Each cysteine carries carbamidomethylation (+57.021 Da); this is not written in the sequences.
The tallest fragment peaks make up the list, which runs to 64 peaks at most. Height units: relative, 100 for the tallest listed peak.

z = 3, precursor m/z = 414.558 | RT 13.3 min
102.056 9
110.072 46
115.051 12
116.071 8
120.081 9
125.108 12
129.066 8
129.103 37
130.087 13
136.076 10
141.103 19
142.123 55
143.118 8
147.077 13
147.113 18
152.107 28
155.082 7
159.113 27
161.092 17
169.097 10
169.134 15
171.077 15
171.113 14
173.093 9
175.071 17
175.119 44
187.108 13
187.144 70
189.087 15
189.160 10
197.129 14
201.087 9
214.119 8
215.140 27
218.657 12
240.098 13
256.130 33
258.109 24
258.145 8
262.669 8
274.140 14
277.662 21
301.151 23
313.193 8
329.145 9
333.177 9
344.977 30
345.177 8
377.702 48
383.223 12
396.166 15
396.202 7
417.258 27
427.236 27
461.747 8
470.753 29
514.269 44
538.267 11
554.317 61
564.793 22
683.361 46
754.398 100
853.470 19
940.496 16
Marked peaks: y1 (175.119), y2 (417.258), y3 (554.317), y3++ (277.662), y4 (683.361), y5 (754.398), y5++ (377.702), y6 (853.470), y6++ (427.236), y7 (940.496), y7++ (470.753), y8++ (514.269), y9++ (564.793), b2 (215.140), y4-H2O++ (333.177), y7-H2O++ (461.747), b2-H2O (197.129), a2 (187.144), internal VA-CO (143.118), internal SS-CO (147.077), internal SV-CO (159.113), internal TS-CO (161.092), internal SV-H2O (169.097), internal TS-H2O (171.077), internal VA (171.113), internal AE-CO (173.093), internal SS (175.071), internal SV (187.108), internal TS (189.087), internal AE (201.087), internal SSV-H2O (256.130), internal SVA (258.145), internal SSV (274.140), internal SSVA (345.177), immonium E (102.056), immonium H (110.072)
Rank 1: LTSSVAEHK[GG]R (0.99)
Chemical formula: C51H88N18O18
Calculated monoisotopic mass: 1240.6524 Da
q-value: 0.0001
Taxon: Homo sapiens
Measured neutral mass: 1240.652 Da

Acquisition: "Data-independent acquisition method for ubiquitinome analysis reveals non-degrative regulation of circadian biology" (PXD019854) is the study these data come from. Organism: Homo sapiens. Experimental condition: strain: U2OS; material: cells; treatment: MG132 (proteasome inhibitor); dose: 10 µM; time: 4 h; medium: DMEM with 10% fetal bovine serum; extract: diGly (K-ε-GG) antibody enrichment; fraction: pool P1. Enzymatic digestion was performed using trypsin. The fragmentation method was HCD, and the measurements were made on Q Exactive.